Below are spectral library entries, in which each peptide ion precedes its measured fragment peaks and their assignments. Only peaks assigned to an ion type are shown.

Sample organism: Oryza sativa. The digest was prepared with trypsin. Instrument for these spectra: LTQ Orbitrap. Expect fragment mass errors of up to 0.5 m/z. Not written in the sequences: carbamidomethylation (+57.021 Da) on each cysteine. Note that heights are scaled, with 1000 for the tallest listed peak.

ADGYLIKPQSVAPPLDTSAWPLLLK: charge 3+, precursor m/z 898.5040
- mz 583.38 intens 37 y5
- mz 622.46 intens 26 b12^2
- mz 633.19 intens 74 b6
- mz 726.08 intens 1000 y13^2
- mz 761.48 intens 138 y14^2 or b7
- mz 769.48 intens 66 y6
- mz 833.41 intens 33 b16^2
- mz 962.99 intens 41 b19^2
- mz 966.89 intens 44 y18^2
- mz 1028.62 intens 28 y9
- mz 1031.16 intens 77 y19^2
- mz 1172.61 intens 61 b11
- mz 1243.47 intens 419 b12
- mz 1244.54 intens 143 b12 iso1
- mz 1274.27 intens 56 b24^2
- mz 1353.86 intens 32 y12
- mz 1450.56 intens 135 y13
- mz 1451.58 intens 47 y13 iso1
P(correct): 99%

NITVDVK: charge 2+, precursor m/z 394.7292
- mz 200.15 intens 393 a2
- mz 228.05 intens 332 b2
- mz 246.18 intens 111 y2
- mz 329.18 intens 41 b3
- mz 385.72 intens 377 precursor-H2O^2
- mz 543.27 intens 109 b5
- mz 561.22 intens 1000 y5
P(correct): 95%

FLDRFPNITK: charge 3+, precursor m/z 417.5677
- mz 233.15 intens 86 a2
- mz 261.07 intens 48 b2
- mz 438.51 intens 44 y7^2
- mz 496.01 intens 1000 y8^2
- mz 552.32 intens 141 y9^2
- mz 572.42 intens 13 y5
- mz 679.31 intens 11 b5
P(correct): 99%